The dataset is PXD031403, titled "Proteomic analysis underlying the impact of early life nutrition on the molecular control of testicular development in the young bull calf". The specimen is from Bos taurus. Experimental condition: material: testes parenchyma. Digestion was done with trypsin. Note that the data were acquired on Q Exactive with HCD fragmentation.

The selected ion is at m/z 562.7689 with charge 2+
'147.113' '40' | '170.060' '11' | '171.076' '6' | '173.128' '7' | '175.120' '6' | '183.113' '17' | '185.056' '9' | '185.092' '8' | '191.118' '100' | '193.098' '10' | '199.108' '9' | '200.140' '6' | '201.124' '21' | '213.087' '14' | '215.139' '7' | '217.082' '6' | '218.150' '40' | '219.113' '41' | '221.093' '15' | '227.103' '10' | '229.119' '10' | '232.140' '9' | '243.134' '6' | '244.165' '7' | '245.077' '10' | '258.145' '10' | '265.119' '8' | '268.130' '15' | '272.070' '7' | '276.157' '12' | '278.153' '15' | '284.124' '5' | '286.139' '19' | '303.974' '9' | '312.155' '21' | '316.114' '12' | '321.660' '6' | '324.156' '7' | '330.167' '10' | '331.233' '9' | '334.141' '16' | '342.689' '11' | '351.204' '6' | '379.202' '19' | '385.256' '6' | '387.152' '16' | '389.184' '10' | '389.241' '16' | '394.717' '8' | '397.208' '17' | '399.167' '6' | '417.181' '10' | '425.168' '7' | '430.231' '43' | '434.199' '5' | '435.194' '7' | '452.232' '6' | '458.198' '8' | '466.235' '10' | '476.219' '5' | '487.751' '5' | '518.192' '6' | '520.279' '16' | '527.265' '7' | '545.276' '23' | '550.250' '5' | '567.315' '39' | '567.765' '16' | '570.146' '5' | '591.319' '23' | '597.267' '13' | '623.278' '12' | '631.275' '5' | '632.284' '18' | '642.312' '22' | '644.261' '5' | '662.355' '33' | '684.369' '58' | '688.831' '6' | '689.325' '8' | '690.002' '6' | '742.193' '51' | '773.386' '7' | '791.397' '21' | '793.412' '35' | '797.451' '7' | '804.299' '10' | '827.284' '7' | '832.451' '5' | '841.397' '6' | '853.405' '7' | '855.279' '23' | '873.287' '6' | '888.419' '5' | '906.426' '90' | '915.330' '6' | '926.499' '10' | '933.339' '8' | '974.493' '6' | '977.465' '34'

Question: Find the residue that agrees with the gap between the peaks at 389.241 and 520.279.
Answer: Measured gap 131.038 versus residue mass 131.040: a match to methionine (M).

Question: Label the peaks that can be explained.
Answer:
mz,ion
147.113,y1 +K
276.157,y2 +E
389.241,y3 +L
520.279,y4 +M
591.319,y5 +A
662.355,y6 +A
791.397,y7 +E
906.426,y8 +D
977.465,y9 +A
219.113,b2 +FA
334.141,b3 +D
258.145,y2-H2O
773.386,y7-H2O
888.419,y8-H2O
191.118,a2
316.114,int ADE
387.152,int ADEA

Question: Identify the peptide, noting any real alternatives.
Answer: FADEAAMLEK
Reliability: high, 99%

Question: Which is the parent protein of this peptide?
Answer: Prolyl-tRNA synthetase associated domain-containing protein 1 (PRORSD1, A1A4Q2), residues 89 to 98.

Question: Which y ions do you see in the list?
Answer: y1, y2, y3, y4, y5, y6, y7, y8 and y9.

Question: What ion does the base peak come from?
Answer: m/z 191.118 corresponds to a2, i.e. the first 2 residues (FA), charge 1+, minus CO.

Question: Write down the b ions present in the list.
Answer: b2 and b3.